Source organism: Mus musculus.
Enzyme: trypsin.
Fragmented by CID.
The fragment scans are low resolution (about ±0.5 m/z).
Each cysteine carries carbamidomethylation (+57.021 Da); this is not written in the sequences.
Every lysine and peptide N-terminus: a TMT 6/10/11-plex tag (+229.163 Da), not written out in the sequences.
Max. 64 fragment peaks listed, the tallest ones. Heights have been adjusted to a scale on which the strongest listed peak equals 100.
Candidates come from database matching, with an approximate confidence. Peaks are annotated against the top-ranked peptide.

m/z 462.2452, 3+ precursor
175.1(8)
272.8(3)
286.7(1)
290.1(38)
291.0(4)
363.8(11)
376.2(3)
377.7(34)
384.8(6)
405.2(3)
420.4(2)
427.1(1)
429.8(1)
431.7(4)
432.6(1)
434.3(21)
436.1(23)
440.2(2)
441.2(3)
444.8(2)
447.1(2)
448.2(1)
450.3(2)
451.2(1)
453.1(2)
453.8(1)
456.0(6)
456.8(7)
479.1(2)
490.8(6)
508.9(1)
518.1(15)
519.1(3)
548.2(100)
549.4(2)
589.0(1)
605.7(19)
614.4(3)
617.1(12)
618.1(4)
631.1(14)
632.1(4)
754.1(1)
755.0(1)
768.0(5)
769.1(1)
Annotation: y1 at 175.1, y2 at 290.1, b4(2+) at 377.7, y6(2+) at 384.8, y3 at 405.2, y7(2+) or b5(2+) at 434.3, b6(2+) at 490.8, y4 or b2 at 518.1, b7(2+) at 548.2, b8(2+) at 605.7, b3 at 617.1, b3 13C at 618.1, y5 at 631.1, y5 13C at 632.1, y6 at 768.0, y6 13C at 769.1
Best hit: CQVHLLDDR
Probability: 0.99
Mods: only the fixed ones; Formula: C55[13C]4H98N17[15N]O18S; Monoisotopic mass: 1383.7132 Da; Precursor error: +0.4 ppm; Backbone bonds with an ion: 5 of 8; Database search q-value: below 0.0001; Precursor neutral mass: 1383.714 Da; Stretches of unproven order: C1-V3